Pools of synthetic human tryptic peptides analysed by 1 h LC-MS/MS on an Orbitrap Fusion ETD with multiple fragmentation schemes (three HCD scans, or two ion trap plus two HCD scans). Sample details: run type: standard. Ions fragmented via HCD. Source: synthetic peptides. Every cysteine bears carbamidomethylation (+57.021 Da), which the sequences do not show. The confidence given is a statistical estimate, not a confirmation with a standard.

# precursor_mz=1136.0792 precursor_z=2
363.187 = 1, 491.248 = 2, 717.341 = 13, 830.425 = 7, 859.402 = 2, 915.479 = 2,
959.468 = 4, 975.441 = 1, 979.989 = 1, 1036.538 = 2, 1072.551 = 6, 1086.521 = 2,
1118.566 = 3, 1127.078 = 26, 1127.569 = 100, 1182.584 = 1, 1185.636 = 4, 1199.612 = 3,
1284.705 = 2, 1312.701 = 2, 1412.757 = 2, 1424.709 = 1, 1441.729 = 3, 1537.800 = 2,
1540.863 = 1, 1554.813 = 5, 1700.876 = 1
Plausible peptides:
  QAIEECKQVILELPEQSEK (99%)
Modified residues: only the fixed ones | Elemental formula: C97H163N25O35S | Mass error: -1.1 ppm | Precursor neutral mass: 2270.144 Da | Residues whose order the peaks leave open: Q1-A2, P14-E15, S17-K19
Peak identities:
- 363.187: y3
- 491.248: y4
- 717.341: y6
- 830.425: y7
- 859.402: b7
- 915.479: y15++
- 959.468: y8
- 979.989: y16++
- 1036.538: y17++
- 1072.551: y9
- 1086.521: b9
- 1127.078: prec-H2O++
- 1127.569: prec-NH3++
- 1182.584: b10-NH3
- 1185.636: y10
- 1199.612: b10
- 1284.705: y11
- 1312.701: b11
- 1412.757: y12
- 1424.709: b12-NH3
- 1441.729: b12
- 1537.800: b13-NH3
- 1540.863: y13
- 1554.813: b13
- 1700.876: y14